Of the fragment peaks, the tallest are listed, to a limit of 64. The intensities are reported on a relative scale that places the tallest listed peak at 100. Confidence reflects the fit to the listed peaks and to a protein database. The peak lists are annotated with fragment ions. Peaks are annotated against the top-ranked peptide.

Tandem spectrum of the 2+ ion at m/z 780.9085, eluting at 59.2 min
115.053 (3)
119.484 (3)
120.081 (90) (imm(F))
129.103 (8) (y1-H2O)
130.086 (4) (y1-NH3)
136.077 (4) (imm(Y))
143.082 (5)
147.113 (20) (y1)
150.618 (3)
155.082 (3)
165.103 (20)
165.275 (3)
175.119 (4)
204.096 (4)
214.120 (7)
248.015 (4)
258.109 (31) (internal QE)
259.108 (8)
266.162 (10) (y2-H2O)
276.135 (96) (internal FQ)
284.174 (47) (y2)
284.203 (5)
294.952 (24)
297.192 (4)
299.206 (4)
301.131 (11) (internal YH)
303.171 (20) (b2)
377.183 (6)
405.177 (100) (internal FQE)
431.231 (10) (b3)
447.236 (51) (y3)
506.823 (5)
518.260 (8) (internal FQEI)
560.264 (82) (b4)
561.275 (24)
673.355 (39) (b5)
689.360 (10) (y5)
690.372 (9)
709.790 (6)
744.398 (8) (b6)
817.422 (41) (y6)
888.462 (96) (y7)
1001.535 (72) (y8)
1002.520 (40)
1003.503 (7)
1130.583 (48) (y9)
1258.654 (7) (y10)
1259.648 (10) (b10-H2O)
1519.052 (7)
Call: (+42.01)-IFQEIAQELYHK
Assignment confidence: 99%
Close rivals: -
Mods: acetylation on the N-terminus
Chemical formula: C73H109N17O21
Monoisotopic mass: 1559.7984 Da
Matched intensity: 82%
Protein: Immunoglobulin superfamily member 6 (IGSF6, O95976)
Location: 202-213

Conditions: Species of origin: Homo sapiens. The digest was prepared with trypsin. Fragmentation type: HCD.